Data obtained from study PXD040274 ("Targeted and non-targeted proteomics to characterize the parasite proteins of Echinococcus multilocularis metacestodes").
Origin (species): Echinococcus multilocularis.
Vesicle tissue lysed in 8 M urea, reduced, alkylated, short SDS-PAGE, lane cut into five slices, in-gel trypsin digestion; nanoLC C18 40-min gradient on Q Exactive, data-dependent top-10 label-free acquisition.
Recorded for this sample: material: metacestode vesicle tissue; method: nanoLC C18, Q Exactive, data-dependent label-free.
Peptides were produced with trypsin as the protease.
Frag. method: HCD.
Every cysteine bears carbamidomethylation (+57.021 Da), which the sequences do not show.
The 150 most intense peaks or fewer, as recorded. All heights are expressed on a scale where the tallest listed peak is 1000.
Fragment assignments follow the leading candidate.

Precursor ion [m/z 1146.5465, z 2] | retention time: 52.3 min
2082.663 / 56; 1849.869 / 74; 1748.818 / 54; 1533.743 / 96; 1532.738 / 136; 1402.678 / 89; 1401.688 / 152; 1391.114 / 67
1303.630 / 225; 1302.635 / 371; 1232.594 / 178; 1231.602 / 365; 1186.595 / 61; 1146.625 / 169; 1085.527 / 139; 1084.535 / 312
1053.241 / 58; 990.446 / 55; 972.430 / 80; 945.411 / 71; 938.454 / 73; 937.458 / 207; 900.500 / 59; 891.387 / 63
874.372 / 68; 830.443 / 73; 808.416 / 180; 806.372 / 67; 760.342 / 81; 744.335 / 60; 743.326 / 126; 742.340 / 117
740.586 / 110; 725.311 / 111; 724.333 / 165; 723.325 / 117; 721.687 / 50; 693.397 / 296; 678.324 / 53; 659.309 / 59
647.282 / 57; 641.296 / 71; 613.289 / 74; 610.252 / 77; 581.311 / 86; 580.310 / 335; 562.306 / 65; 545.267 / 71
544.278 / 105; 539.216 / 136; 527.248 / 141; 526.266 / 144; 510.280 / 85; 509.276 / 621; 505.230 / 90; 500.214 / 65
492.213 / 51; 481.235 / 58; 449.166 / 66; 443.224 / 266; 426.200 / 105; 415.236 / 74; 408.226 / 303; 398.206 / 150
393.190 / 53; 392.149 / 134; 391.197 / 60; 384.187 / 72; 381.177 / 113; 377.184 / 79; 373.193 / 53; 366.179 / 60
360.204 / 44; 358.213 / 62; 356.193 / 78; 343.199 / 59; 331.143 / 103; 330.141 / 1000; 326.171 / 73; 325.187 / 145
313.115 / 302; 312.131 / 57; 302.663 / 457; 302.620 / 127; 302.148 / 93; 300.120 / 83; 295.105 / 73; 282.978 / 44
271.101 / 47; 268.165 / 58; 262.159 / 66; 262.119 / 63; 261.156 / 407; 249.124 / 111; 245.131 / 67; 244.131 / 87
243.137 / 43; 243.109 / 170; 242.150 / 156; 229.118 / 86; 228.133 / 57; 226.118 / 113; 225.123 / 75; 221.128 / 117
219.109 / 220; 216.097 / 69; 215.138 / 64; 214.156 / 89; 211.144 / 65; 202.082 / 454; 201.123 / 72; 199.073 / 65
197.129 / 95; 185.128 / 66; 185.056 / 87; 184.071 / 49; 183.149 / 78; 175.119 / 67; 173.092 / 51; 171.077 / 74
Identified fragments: 261.156 y2 +NK, 408.226 y3 +F, 509.276 y4 +T, 580.310 y5 +A, 693.397 y6 +L, 808.416 y7 +D, 937.458 y8 +E, 1084.535 y9 +F, 1231.602 y10 +F, 1302.635 y11 +A, 1401.688 y12 +V, 1532.738 y13 +M, 1748.818 y15 +SE, 1849.869 y16 +T, 202.082 b2 +SN, 330.141 b3 +Q, 443.224 b4 +L, 544.278 b5 +T, 760.342 b7 +SE, 891.387 b8 +M, 990.446 b9 +V, 244.131 y2-NH3, 391.197 y3-NH3, 562.306 y5-H2O, 184.071 b2-H2O, 185.056 b2-NH3, 312.131 b3-H2O, 313.115 b3-NH3, 426.200 b4-NH3, 526.266 b5-H2O, 527.248 b5-NH3, 613.289 b6-H2O, 742.340 b7-H2O, 743.326 b7-NH3, 874.372 b8-NH3, 972.430 b9-H2O, 302.148 a3, 173.092 int AT, 185.128 int LA, 197.129 int LT-H2O, 201.123 int DL-CO, 214.156 int QL-CO, 215.138 int LT, 221.128 int TF-CO, 229.118 int DL, 242.150 int QL, 243.109 int NQ, 249.124 int TF, 262.119 int FN, 325.187 int QLT-H2O, 343.199 int QLT, 356.193 int NQL, 366.179 int AFF, 505.230 int FEDL, 539.216 int FFED, 262.159 y2 13C, 331.143 b3 13C, 510.280 y4 13C, 581.311 y5 13C, 744.335 b7-NH3 13C, 938.454 y8 13C, 1232.594 y10 13C, 1303.630 y11 13C, 1533.743 y13 13C
Candidate: SNQLTSEMVAFFEDLATFNK
Confidence: 99%
Bond coverage: 16 of 19
Source protein: Dystrophins A:C:F:G:H (EmuJ_000067800, A0A087VXD5)
Position in protein: 1864-1883
Stretches of unproven order: S1-N2, S6-E7, N19-K20